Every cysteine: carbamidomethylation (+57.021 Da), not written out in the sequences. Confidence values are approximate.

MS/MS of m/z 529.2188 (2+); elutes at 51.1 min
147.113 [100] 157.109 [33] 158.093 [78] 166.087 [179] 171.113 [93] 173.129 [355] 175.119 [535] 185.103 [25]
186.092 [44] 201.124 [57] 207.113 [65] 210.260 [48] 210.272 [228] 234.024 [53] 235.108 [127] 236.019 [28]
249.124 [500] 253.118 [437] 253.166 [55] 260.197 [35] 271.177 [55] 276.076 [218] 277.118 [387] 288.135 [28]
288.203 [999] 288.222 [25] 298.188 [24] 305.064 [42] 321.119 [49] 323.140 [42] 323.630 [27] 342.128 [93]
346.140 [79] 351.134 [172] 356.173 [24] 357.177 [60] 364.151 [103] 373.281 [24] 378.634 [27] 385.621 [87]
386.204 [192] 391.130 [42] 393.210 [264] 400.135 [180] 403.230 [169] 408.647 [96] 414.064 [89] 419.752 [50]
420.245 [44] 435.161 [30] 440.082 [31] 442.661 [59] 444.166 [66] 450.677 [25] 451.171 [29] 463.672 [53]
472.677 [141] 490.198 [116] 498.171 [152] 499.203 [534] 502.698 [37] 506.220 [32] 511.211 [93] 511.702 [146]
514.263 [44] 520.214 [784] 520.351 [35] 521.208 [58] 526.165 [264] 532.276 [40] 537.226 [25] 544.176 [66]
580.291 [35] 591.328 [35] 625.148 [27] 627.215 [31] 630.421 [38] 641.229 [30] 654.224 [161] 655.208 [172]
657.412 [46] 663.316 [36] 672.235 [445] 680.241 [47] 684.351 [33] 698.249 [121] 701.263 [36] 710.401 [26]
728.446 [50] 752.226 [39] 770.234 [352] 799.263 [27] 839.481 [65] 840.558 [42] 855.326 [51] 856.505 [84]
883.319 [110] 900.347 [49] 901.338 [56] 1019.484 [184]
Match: unassigned
Observed mass: 1056.423 Da

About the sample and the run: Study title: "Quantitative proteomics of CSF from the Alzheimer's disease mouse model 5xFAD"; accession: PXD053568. The origin of the sample is Mus musculus. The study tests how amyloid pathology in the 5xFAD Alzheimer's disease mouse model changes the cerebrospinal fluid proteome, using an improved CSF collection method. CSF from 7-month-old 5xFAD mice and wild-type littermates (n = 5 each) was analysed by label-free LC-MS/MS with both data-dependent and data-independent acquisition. enzyme=trypsin. Mass spectrometer: Q Exactive HF. Fragmentation method: HCD.